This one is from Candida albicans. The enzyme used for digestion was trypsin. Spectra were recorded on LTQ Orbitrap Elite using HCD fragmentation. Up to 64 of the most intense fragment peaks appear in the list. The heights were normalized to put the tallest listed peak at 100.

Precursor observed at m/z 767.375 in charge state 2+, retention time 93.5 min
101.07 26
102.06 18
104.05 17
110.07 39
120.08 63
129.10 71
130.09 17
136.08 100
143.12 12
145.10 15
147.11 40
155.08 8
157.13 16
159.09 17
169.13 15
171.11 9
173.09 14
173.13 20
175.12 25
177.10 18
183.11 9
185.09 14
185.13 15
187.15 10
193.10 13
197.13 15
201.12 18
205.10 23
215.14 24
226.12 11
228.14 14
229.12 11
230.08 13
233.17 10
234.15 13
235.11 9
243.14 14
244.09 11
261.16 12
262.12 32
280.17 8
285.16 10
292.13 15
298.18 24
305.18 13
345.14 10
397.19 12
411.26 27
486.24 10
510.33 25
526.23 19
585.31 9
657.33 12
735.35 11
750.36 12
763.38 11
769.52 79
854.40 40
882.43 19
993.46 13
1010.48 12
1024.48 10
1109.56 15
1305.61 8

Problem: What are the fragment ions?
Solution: 136.08 [imm(Y)], 129.10 [y1-H2O], 120.08 [imm(F)], 147.11 [y1], 262.12 [b3], 101.07 [imm(Q)], 205.10 [b2], 882.43 [y8], 102.06 [imm(E)], 177.10 [a2], 201.12 [y2-NH3], 130.09 [y1-NH3], 1109.56 [y10], 993.46 [y9-NH3], 1010.48 [y9], 735.35 [y7]

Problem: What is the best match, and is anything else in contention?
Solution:
#1 GFGYVQFSSVDEAK: very likely

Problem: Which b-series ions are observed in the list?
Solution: b2 and b3.